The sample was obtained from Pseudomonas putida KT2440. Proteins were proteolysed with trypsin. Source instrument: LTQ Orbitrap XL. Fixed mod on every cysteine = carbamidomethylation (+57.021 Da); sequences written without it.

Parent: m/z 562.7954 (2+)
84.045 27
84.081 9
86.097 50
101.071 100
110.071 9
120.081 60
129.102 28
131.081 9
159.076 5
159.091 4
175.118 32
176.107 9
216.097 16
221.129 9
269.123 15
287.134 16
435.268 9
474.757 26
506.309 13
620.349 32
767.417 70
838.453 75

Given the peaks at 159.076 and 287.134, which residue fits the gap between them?
The two peaks differ by 128.058; this matches glutamine (Q), residue mass 128.059.

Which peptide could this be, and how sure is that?
ASQAFNAFLR
Confidence: 99%
Next best: none in contention

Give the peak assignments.
ion	m/z
imm Q-17	84.045
imm L/I	86.097
imm Q	101.071
imm F	120.081
a2	131.081
b2	159.076
y1	175.118
int. SQ	216.097
b3-18	269.123
b3	287.134
y3	435.268
y4	506.309
y5	620.349
y6	767.417
y7	838.453